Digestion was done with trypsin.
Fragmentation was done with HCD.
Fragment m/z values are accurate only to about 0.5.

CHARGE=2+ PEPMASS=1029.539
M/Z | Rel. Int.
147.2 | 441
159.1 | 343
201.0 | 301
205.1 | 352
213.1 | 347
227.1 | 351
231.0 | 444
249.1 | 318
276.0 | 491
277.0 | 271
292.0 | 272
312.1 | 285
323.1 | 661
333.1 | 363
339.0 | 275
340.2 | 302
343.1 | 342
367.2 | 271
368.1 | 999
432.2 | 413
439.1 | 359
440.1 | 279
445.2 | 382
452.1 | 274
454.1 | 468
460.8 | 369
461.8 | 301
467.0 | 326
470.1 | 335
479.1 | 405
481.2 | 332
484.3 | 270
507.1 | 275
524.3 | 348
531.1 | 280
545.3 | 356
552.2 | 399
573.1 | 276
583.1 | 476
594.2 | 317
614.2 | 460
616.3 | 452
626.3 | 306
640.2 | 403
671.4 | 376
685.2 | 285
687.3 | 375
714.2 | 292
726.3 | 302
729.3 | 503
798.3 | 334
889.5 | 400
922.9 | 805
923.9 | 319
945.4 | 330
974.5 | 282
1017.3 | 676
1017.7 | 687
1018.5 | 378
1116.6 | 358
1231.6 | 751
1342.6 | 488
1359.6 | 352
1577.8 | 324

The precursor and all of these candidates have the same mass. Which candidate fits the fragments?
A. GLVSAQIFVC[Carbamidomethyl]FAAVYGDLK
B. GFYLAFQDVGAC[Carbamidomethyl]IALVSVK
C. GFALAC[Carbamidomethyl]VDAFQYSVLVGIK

Final answer: B, GFYLAFQDVGAC[Carbamidomethyl]IALVSVK. Matched b and y ions: 2 for A, 16 for B and 3 for C.

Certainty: very high
Annotated peaks: y1 = 147.2, b2 = 205.1, y3 = 333.1, a3 = 340.2, b3 = 368.1, y4 = 432.2, b4 = 481.2, y5 = 545.3, b5 = 552.2, y6 = 616.3, y7 = 729.3, y8 = 889.5, y10 = 1017.3, y11 = 1116.6, y12 = 1231.6, y13 = 1359.6, y15 = 1577.8